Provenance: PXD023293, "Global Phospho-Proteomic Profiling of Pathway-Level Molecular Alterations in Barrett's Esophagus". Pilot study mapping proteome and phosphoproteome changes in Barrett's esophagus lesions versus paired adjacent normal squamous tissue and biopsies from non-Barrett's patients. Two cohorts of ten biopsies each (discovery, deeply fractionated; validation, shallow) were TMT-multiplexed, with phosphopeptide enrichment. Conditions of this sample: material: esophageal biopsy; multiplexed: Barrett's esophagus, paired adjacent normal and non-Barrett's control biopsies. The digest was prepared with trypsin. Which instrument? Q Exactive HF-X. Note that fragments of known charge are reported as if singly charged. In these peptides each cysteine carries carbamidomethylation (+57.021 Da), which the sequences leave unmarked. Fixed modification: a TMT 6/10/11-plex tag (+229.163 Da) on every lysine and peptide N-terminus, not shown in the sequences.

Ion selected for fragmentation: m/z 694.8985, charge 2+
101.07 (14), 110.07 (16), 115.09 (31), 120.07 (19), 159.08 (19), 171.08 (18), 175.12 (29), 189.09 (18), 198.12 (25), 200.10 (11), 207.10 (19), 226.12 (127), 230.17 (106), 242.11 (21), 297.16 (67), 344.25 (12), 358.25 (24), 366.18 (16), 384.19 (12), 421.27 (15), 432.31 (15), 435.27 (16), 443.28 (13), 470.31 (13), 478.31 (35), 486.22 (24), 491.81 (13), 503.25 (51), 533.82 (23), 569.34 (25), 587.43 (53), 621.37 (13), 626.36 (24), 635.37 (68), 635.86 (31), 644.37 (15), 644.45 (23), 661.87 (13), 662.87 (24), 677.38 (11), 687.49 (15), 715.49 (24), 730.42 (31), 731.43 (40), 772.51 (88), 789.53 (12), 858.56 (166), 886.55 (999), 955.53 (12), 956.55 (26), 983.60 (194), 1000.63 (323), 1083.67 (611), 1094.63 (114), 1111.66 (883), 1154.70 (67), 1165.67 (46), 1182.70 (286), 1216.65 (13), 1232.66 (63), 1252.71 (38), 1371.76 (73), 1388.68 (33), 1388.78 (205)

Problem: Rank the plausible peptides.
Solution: KGAGNPQAST
How sure: firm, 99%
Other possibilities: n/a

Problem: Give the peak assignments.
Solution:
101.07	Imm-Q
120.07	y1+
159.08	int(AS)
189.09	y2-H2O+
198.12	int(PQ-CO)
200.10	int(QA)
207.10	y2+
226.12	int(PQ)
230.17	cleaved tag
297.16	int(PQA)
384.19	int(PQAS)
435.27	b5-NH3++
486.22	y5-NH3+
503.25	y5+
587.43	b1+
626.36	b9-H2O++
635.37	b9++
644.45	b2+
687.49	a3+
715.49	b3+
772.51	b4+
858.56	a5+
886.55	b5+
983.60	b6+
1083.67	a7+
1094.63	b7-NH3+
1111.66	b7+
1154.70	a8+
1165.67	b8-NH3+
1182.70	b8+
1252.71	b9-NH3+
1388.78	precursor+